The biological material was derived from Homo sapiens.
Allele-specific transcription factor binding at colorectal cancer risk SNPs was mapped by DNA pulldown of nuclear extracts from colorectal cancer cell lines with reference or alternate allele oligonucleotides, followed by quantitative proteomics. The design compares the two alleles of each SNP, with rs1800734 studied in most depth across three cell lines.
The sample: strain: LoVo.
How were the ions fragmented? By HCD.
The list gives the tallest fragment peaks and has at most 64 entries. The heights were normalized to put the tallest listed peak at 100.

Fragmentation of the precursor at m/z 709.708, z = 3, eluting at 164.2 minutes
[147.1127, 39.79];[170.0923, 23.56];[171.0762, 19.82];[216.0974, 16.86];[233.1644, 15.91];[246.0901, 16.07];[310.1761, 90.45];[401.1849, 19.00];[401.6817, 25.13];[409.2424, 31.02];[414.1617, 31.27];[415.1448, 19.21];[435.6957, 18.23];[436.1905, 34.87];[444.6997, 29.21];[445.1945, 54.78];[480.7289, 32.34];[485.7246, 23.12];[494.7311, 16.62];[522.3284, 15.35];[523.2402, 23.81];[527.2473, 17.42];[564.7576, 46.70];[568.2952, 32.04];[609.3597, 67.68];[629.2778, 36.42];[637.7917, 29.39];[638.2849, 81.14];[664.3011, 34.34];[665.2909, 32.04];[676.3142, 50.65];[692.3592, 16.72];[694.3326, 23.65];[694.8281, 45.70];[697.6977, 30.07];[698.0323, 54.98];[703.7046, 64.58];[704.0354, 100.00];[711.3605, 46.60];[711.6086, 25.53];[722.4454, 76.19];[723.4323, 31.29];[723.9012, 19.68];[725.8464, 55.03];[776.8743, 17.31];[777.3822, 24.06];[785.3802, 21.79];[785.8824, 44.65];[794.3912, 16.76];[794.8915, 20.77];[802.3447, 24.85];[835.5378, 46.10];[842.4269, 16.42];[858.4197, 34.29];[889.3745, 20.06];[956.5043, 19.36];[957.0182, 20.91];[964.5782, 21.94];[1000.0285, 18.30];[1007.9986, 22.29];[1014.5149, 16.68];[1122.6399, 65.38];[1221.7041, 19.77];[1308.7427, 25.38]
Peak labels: 147.1127: y1+ +K | 310.1761: y2+ +Y | 409.2424: y3+ +V | 522.3284: y4+ +L | 609.3597: y5+ +S | 722.4454: y6+ +L | 964.5782: y8+ +EL | 1122.6399: y10+ +GT | 1221.7041: y11+ +V | 1308.7427: y12+ +S | 956.5043: y17++ | 1000.0285: y18++ +S | 216.0974: b2+ +QS | 414.1617: b4-H2O+ | 415.1448: b4-NH3+ | 527.2473: b5-H2O+ | 664.3011: b6-H2O+ | 665.2909: b6-NH3+ | 802.3447: b7-NH3+ | 401.1849: b7-H2O++ | 401.6817: b7-NH3++ | 889.3745: b8-NH3+ | 444.6997: b8-H2O++ | 445.1945: b8-NH3++ | 494.7311: b9-NH3++ | 523.2402: b10-NH3++ | 637.7917: b12-H2O++ | 638.2849: b12-NH3++ | 694.3326: b13-H2O++ | 694.8281: b13-NH3++ | 794.3912: b15-H2O++ | 794.8915: b15-NH3++ | 703.7046: p-H2O+++ | 704.0354: p-NH3+++
Proposed peptide: QSTDLHHSVGTELLSLVYK
Confidence in the match: secure, 99%
Matched intensity: 58%
Backbone bonds with an ion: 12 of 18
Protein match: DNA-dependent protein kinase catalytic subunit (PRKDC, P78527)
Residues whose order the peaks leave open: T3-H7, G10-T11, E12-L13